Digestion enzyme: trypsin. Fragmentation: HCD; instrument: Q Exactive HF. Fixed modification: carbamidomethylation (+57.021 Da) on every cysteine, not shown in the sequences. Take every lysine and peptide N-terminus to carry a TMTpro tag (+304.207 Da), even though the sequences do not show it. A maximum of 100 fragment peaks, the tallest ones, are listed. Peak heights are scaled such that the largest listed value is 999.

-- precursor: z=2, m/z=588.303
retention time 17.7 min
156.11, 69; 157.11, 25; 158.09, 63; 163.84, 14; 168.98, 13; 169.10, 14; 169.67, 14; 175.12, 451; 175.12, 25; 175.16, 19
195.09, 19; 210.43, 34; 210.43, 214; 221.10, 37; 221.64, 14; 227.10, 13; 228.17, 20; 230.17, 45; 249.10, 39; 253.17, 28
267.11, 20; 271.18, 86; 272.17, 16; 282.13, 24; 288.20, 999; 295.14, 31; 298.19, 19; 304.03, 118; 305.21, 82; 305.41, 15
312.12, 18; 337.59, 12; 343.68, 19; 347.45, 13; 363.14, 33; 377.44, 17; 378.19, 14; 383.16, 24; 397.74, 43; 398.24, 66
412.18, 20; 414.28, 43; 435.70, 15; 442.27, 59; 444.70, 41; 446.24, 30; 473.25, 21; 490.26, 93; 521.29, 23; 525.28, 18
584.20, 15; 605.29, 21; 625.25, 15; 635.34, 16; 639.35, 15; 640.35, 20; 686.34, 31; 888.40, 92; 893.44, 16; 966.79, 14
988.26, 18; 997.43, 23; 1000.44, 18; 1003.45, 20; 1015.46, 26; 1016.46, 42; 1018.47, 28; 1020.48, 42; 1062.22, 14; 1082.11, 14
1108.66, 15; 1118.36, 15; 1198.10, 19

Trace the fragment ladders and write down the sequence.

The precursor sits at m/z 588.303 with charge 2+, so the neutral mass is 1174.591 Da.

y series, C-terminal residue first, counted from water plus a proton (19.018):
y1 175.12: +156.10 = R
y2 288.20: +113.08 = L/I
y4 490.26: +202.06 = perhaps A + M, or D + S (order unknown)
y5 605.29: +115.03 = D
How far from the last y ion to MH+? 570.31 = perhaps E + H, after taking off the terminal +304.21 (order unknown)

Here is the b series, read from the N-terminus and starting from a proton (1.007):
b1 442.27: +441.26 = H with the terminal +304.21
b3 686.34: +244.07 = perhaps D + E, or M(+15.99) + P (order unknown)
b5 888.40: +202.06 = perhaps A + M, or D + S (order unknown)
The gap from the last b ion to the whole peptide (MH+, less water) is 269.19, which corresponds to perhaps L/I + R (order unknown)

b 442.27 plus y 605.29 differs from the neutral mass plus two protons by 129.05 = E

These steps get as far as HED[gap 202.06]LR, leaving the gaps open. Each L may be isoleucine.

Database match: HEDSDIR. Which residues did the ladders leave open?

202.06: SD, 202.059 by calculation
Calculated mass 1174.590 Da; observed 1174.591 Da.

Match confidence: strong, 90%
Ions assigned: y1-H2O 157.11, y1-NH3 158.09, y1 175.12, y2-NH3 271.18, y2 288.20, intact tag 305.21, b4-H2O++ 378.19, a1 414.28, b5-H2O++ 435.70, b1 442.27, b5++ 444.70, y4 490.26, y5 605.29, b3 686.34, b5 888.40